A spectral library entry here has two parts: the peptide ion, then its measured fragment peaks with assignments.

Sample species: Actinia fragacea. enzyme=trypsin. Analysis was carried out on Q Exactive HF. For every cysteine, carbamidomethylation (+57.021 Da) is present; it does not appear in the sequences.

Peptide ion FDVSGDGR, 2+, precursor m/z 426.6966
mz: 110.071, rel: 127
mz: 113.071, rel: 40
mz: 120.080, rel: 1000, annotation: imm F
mz: 129.102, rel: 159
mz: 130.086, rel: 41
mz: 136.075, rel: 97
mz: 143.117, rel: 148
mz: 147.112, rel: 50
mz: 157.133, rel: 82
mz: 158.092, rel: 36, annotation: y1-NH3
mz: 171.112, rel: 73
mz: 175.118, rel: 119, annotation: y1
mz: 185.128, rel: 84
mz: 187.107, rel: 60, annotation: internal VS
mz: 209.992, rel: 79
mz: 217.096, rel: 152
mz: 232.139, rel: 375, annotation: y2
mz: 233.164, rel: 34
mz: 235.107, rel: 248, annotation: a2
mz: 253.092, rel: 62
mz: 263.101, rel: 310, annotation: b2
mz: 285.134, rel: 33
mz: 340.500, rel: 42
mz: 345.175, rel: 42
mz: 390.244, rel: 44
mz: 404.186, rel: 129, annotation: y4
mz: 406.228, rel: 49
mz: 477.228, rel: 51
mz: 491.218, rel: 526, annotation: y5
mz: 491.288, rel: 40
mz: 510.247, rel: 61
mz: 569.290, rel: 73
mz: 590.286, rel: 443, annotation: y6
mz: 668.358, rel: 130
mz: 681.316, rel: 133
mz: 705.313, rel: 235, annotation: y7
mz: 739.393, rel: 80
mz: 752.353, rel: 91
mz: 767.401, rel: 58
mz: 882.426, rel: 79
Match probability: 0.99

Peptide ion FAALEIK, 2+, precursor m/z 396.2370
mz: 120.081, rel: 999, annotation: imm F
mz: 129.102, rel: 324, annotation: y1-H2O
mz: 130.065, rel: 93
mz: 130.086, rel: 225, annotation: y1-NH3
mz: 132.080, rel: 288
mz: 136.075, rel: 66
mz: 147.112, rel: 405, annotation: y1
mz: 149.071, rel: 82
mz: 159.091, rel: 674
mz: 170.060, rel: 1000
mz: 173.128, rel: 55
mz: 175.118, rel: 54
mz: 185.128, rel: 77
mz: 186.123, rel: 54
mz: 191.117, rel: 164, annotation: a2
mz: 214.118, rel: 78
mz: 218.099, rel: 57
mz: 219.113, rel: 99, annotation: b2
mz: 219.149, rel: 145
mz: 246.090, rel: 243
mz: 246.180, rel: 138
mz: 248.160, rel: 75
mz: 260.196, rel: 360, annotation: y2
mz: 300.154, rel: 96
mz: 314.170, rel: 69, annotation: internal ALE
mz: 322.186, rel: 64
mz: 345.158, rel: 256
mz: 359.264, rel: 70
mz: 371.229, rel: 62, annotation: y3-H2O
mz: 385.206, rel: 51, annotation: internal AALE
mz: 387.201, rel: 103
mz: 415.142, rel: 69
mz: 473.307, rel: 101
mz: 486.214, rel: 65
mz: 514.211, rel: 121
mz: 545.327, rel: 155
mz: 573.358, rel: 126, annotation: y5
mz: 604.344, rel: 312
mz: 644.396, rel: 160, annotation: y6
mz: 692.396, rel: 100
Match probability: 0.95